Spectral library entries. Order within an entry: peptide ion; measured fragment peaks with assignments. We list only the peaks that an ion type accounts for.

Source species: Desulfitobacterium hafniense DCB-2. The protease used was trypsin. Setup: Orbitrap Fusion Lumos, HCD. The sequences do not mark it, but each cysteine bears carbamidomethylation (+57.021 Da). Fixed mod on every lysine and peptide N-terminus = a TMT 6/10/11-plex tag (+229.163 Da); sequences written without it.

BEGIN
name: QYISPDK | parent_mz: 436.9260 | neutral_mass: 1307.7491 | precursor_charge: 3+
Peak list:
101.071(69) <imm Q>; 136.076(194) <imm Y>; 157.098(27) <internal-SP-CO>;
167.082(12) <internal-SP-H2O>; 185.093(32) <internal-SP>; 201.124(18) <internal-IS>;
213.088(23) <internal-PD>; 230.171(285) <whole tag>; 294.683(113) <y(3)^2>;
330.236(228) <a(1)>; 358.231(999) <b(1)>; 376.278(364) <y(1)>;
473.295(15) <y(2)-H2O>; 476.274(11) <y(6)^2>; 491.306(385) <y(2)>;
493.300(183) <a(2)>; 521.295(619) <b(2)>; 570.348(10) <y(3)-H2O>;
588.359(272) <y(3)>; 606.385(52) <a(3)>; 634.380(107) <b(3)>;
675.391(93) <y(4)>; 693.418(13) <a(4)>; 703.402(15) <b(4)-H2O>;
721.412(24) <b(4)>
END
Assignment confidence: confident, 99%

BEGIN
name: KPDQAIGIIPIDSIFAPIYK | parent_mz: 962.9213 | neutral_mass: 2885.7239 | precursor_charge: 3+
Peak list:
120.082(57) <imm F>; 183.150(253) <internal-IP-CO>; 211.145(109) <internal-IP>;
230.171(164) <whole tag>; 316.152(81) <internal-IDS>; 326.172(210) <internal-PID>;
376.277(258) <y(1)>; 400.259(301) <b(3)^2>; 413.205(142) <internal-PIDS>;
464.291(134) <b(4)^2>; 499.808(380) <b(5)^2>; 539.342(367) <y(2)>;
556.351(232) <b(6)^2>; 584.861(999) <b(7)^2>; 587.431(216) <b(1)>;
641.404(273) <b(8)^2>; 697.945(124) <b(9)^2>; 749.479(606) <y(4)>;
799.513(117) <b(3)>; 820.517(219) <y(5)>; 927.570(80) <b(4)>;
967.586(202) <y(6)>; 998.607(225) <b(5)>; 1168.715(264) <b(7)>;
1253.800(135) <a(8)>; 1281.800(281) <b(8)>; 1394.880(138) <b(9)>
END
Assignment confidence: confident, 99%

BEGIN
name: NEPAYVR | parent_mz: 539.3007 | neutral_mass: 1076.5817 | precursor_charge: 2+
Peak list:
102.055(35) <imm E>; 112.087(54) <imm R-NH3>; 136.076(755) <imm Y>;
141.103(45) <internal-PA-CO>; 157.109(29) <y(1)-H2O>; 158.093(162) <y(1)-NH3>;
169.098(80) <internal-PA>; 175.120(991) <y(1)>; 199.109(35) <internal-EP-CO>;
227.103(32) <internal-EP>; 230.171(553) <whole tag>; 235.109(28) <internal-AY>;
235.145(103) <internal-YV-CO>; 257.162(158) <y(2)-NH3>; 263.140(74) <internal-YV>;
274.189(78) <y(2)>; 316.220(112) <a(1)>; 332.162(227) <internal-PAY>;
344.215(315) <b(1)>; 420.226(94) <y(3)-NH3>; 431.230(75) <internal-PAYV>;
437.253(75) <y(3)>; 445.263(311) <a(2)>; 473.258(847) <b(2)>;
508.289(44) <y(4)>; 530.787(110) <precursor-NH3^2>; 570.311(176) <b(3)>;
588.316(178) <y(5)-NH3>; 605.343(923) <y(5)>; 613.353(306) <a(4)>;
641.348(999) <b(4)>; 716.374(49) <y(6)-H2O>; 717.359(24) <y(6)-NH3>;
734.385(147) <y(6)>; 776.417(419) <a(5)>; 787.386(51) <b(5)-NH3>;
804.412(663) <b(5)>; 875.483(44) <a(6)>; 903.484(73) <b(6)>
END
Assignment confidence: confident, 99%

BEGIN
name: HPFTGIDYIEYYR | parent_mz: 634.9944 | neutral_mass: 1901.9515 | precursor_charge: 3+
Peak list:
110.072(10) <imm H>; 120.081(44) <imm F>; 136.076(309) <imm Y>;
143.119(60) <internal-GI-CO>; 158.093(55) <y(1)-NH3>; 159.077(23) <internal-TG>;
171.114(16) <internal-GI>; 175.120(172) <y(1)>; 184.119(29) <b(1)^2>;
215.140(17) <internal-IE-CO>; 217.135(170) <internal-PF-CO>; 229.119(15) <internal-ID>;
230.171(328) <whole tag>; 232.646(31) <b(2)^2>; 243.135(51) <internal-IE>;
245.130(39) <internal-PF>; 249.125(12) <internal-FT>; 249.161(63) <internal-YI-CO>;
251.104(116) <internal-DY-CO>; 265.120(34) <internal-EY-CO>; 272.162(13) <internal-TGI>;
277.156(30) <internal-YI>; 279.099(71) <internal-DY>; 286.141(38) <internal-GID>;
288.136(10) <internal-FTG-H2O>; 293.115(29) <internal-EY>; 299.141(53) <internal-YY-CO>;
306.146(42) <internal-FTG>; 306.181(48) <b(3)^2>; 321.157(118) <y(2)-NH3>;
327.135(23) <internal-YY>; 328.167(51) <internal-PFT-H2O>; 338.184(58) <y(2)>;
339.236(194) <a(1)>; 346.178(32) <internal-PFT>; 347.699(98) <b(4)-H2O^2>;
356.705(38) <b(4)^2>; 367.231(999) <b(1)>; 376.210(72) <b(5)-H2O^2>;
385.216(85) <b(5)^2>; 387.189(50) <internal-TGID>; 392.184(41) <internal-IDY>;
403.200(79) <internal-PFTG>; 406.199(44) <internal-YIE>; 464.285(51) <b(2)>;
484.222(55) <y(3)-NH3>; 490.266(16) <b(7)-H2O^2>; 499.272(74) <b(7)^2>;
501.248(181) <y(3)>; 521.227(26) <internal-DYIE>; 583.359(51) <a(3)>;
611.354(111) <b(3)>; 612.281(34) <y(4)-H2O>; 613.266(18) <y(4)-NH3>;
630.292(269) <y(4)>; 684.407(10) <a(4)>; 694.391(17) <b(4)-H2O>;
712.402(39) <b(4)>; 741.429(18) <a(5)>; 743.376(215) <y(5)>;
751.413(28) <b(5)-H2O>; 769.424(179) <b(5)>; 854.515(15) <a(6)>;
882.508(16) <b(6)>; 906.440(273) <y(6)>; 997.536(92) <b(7)>;
1003.457(13) <y(7)-H2O>; 1004.450(18) <y(7)-NH3>; 1021.467(305) <y(7)>;
1134.552(35) <y(8)>; 1160.600(15) <b(8)>; 1191.574(85) <y(9)>;
1192.577(87) <y(9) iso1>; 1292.622(63) <y(10)>; 1293.624(63) <y(10) iso1>
END
Assignment confidence: confident, 99%